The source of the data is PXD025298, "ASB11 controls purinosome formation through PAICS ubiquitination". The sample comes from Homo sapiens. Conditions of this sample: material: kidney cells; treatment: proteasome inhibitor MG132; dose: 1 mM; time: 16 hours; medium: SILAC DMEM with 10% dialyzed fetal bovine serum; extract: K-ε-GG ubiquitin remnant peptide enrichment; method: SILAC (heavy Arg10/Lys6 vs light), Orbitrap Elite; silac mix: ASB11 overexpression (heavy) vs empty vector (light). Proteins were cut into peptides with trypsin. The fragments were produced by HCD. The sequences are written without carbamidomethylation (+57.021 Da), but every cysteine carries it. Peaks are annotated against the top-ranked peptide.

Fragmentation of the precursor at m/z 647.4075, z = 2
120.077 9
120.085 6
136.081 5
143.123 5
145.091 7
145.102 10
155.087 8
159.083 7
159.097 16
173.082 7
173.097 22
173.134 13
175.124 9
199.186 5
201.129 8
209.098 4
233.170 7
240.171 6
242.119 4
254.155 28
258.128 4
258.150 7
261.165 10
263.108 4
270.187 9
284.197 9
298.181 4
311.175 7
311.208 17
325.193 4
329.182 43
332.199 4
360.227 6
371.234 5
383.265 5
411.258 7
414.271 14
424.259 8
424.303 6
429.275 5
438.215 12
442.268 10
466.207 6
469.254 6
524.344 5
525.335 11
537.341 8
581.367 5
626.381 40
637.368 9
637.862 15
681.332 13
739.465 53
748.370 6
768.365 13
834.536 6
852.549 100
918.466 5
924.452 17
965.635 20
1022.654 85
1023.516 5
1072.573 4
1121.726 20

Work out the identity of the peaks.
  311.208 y_3
  525.335 y_5
  626.381 y_6
  739.465 y_7
  852.549 y_8
  965.635 y_9
  1022.654 y_10
  1121.726 y_11
  329.182 b_4
  442.268 b_5
  834.536 y_8-H2O
  254.155 b_3-H2O
  311.175 b_4-H2O
  424.259 b_5-H2O
  537.341 b_6-H2O
  414.271 a_5
  258.150 internal TVG
  270.187 internal VGI
  284.197 internal GIL
  371.234 internal TVGI
  383.265 internal VGIL
  429.275 internal LITT

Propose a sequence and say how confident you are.
ATVGILITTIASK[Label:13C(6)]
ID confidence: almost certain, 99%
Close rivals: none close

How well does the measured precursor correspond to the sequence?
Calculated m/z 647.4078 implies an error of -0.5 ppm.

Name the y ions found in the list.
y3, y5, y6, y7, y8, y9, y10 and y11.

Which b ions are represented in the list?
b4 and b5.